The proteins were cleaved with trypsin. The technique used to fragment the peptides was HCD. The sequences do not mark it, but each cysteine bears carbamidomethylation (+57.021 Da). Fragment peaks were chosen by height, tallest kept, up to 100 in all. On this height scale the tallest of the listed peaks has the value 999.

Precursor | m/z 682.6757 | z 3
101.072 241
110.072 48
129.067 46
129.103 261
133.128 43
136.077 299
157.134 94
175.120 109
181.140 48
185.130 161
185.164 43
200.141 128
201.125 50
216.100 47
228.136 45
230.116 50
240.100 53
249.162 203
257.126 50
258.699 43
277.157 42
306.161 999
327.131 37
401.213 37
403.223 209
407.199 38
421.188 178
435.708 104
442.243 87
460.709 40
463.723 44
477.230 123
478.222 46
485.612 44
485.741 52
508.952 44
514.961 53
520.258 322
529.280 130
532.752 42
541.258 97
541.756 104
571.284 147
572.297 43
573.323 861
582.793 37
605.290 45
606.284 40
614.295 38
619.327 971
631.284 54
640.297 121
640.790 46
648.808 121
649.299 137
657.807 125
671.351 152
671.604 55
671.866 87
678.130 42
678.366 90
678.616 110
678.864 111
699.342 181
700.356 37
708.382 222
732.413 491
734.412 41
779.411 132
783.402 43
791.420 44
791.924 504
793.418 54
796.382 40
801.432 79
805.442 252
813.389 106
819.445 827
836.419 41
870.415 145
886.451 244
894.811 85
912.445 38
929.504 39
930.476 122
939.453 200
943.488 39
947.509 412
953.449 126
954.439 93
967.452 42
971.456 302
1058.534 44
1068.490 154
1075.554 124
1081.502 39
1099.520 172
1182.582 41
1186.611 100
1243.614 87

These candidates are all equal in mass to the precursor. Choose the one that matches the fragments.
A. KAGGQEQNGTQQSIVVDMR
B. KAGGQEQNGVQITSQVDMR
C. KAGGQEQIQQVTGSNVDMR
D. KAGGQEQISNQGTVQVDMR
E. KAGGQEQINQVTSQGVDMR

Candidate A.

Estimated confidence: firm
Labelled peaks:
y1 175.120
y2 306.161
y3 421.188
y4 520.258
y5 619.327
y6 732.413
y7 819.445
y8 947.509
y9 1075.554
b2 200.141
b5 442.243
b6 571.284
b7 699.342
b8 813.389
b8²⁺ 407.199
b9 870.415
b9²⁺ 435.708
b10 971.456
b11 1099.520
b12²⁺ 614.295
b13²⁺ 657.807
y7-H2O 801.432
y8-H2O 929.504
y8-NH3 930.476
y9-NH3 1058.534
y9-H2O²⁺ 529.280
b10-H2O 953.449
b10-NH3 954.439
b10-H2O²⁺ 477.230
b11-H2O 1081.502
b11-H2O²⁺ 541.258
b11-NH3²⁺ 541.756
b12-H2O²⁺ 605.290
b13-H2O²⁺ 648.808
b13-NH3²⁺ 649.299
a7 671.351
internal AG 129.067
internal SI 201.125
internal QS 216.100
internal TQ 230.116
internal QQ 257.126
immonium Q 101.072